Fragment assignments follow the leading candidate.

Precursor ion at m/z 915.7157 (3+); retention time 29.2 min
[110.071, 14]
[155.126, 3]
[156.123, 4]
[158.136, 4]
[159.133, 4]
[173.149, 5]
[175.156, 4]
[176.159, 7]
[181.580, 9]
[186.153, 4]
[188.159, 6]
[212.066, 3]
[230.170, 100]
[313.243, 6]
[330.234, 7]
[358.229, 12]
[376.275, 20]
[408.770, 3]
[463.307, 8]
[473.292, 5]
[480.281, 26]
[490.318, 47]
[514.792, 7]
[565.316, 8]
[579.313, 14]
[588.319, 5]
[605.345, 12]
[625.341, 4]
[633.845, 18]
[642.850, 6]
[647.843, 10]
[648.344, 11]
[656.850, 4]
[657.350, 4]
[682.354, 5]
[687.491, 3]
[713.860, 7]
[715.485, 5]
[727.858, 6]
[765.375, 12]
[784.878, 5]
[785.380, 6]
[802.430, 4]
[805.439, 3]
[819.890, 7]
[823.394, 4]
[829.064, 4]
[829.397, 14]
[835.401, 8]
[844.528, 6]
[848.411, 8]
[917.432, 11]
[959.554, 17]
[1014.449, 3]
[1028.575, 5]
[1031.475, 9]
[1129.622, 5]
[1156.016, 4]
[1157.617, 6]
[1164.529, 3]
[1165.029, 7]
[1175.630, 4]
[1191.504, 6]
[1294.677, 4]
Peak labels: 110.07 Imm-H; 230.17 intact tag; 330.23 a1; 358.23 b1; 376.28 y1; 473.29 y2-NH3; 480.28 b4^2; 490.32 y2; 514.79 b5-H3PO4^2; 579.31 b6-H3PO4^2; 588.32 y3-NH3; 605.35 y3; 647.84 b7-H3PO4^2; 648.34 b7-H3PO4^2 isotope; 687.49 a2; 715.49 b2; 727.86 b8-H3PO4^2; 765.38 y4; 784.88 b9-H3PO4^2; 785.38 b9-H3PO4^2 isotope; 844.53 b3; 848.41 y5-CH4SO; 959.55 b4; 1028.58 b5-H3PO4; 1157.62 b6-H3PO4; 1294.68 b7-H3PO4
Best candidate: [+229.1629]-QK[+229.1629]EDS[+79.9663]EHC[+57.0215]NS[+79.9663]M[+15.9949]C[+57.0215]DNK[+229.1629], secure
Formula: C94[13C]12H174N27[15N]3O44P2S3
Calculated mass: 2744.1251 Da
Share of listed intensity explained: 63%
From protein: Protein phosphatase PPM12, putative (PF3D7_0704800, Q8IC22)
Protein positions: 1054-1068
Taxon: Plasmodium falciparum
Precursor neutral mass: 2744.125 Da
Residues whose order the peaks leave open: S5-M11

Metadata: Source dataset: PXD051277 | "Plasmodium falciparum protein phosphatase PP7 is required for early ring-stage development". The sample derives from Plasmodium falciparum 3D7. Conditions of this sample: strain: 3D7 DiCre PP7-HA:loxP; material: schizonts (saponin-lysed parasite pellet); medium: RPMI 1640 with Albumax II in human erythrocytes; extract: SMOAC phosphopeptide enrichment, basic reversed-phase fractionation; tmt channels: vehicle (DMSO) vs rapamycin-induced PP7 disruption, 5 each; fraction: fraction 4. The digesting enzyme was trypsin. Precursors were fragmented using HCD; instrument: Orbitrap Eclipse.